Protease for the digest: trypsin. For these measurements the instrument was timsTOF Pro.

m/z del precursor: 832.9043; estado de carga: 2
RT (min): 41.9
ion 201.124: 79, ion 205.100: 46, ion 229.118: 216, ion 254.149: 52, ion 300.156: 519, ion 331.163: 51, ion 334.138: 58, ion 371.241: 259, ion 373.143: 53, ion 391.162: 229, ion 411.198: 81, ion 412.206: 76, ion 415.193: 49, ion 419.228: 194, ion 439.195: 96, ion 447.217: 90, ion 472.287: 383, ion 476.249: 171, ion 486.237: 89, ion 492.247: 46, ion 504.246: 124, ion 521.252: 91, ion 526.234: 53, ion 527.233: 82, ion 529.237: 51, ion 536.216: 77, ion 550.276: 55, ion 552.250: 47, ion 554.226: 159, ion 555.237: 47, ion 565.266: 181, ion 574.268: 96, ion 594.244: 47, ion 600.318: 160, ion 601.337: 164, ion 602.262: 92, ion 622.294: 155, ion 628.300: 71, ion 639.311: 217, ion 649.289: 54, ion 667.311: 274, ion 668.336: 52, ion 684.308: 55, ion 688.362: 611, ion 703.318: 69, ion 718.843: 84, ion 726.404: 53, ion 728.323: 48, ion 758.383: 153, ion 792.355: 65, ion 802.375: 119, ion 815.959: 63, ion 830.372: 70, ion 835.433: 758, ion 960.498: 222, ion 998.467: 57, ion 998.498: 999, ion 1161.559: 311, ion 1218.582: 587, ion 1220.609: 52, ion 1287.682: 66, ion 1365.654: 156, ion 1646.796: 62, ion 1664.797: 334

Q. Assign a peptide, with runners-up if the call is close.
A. LDAFGYYFSETPVR, near certain

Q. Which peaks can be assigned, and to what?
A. y3 371.241, y4 472.287, y5 601.337, y6 688.362, y7 835.433, y8 998.498, y9 1161.559, y10 1218.582, y11 1365.654, y12^2+ 718.843, b2 229.118, b3 300.156, b5 504.246, b6 667.311, b7 830.372, b5-18 486.237, a2 201.124, a5 476.249, a6 639.311, a7 802.375, prec 1664.797, internal DAF 334.138, internal DAFG 391.162, internal AFGY 439.195

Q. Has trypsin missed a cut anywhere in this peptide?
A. There are none.

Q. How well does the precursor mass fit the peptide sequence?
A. Error +3.5 ppm vs. calculated m/z 832.9014.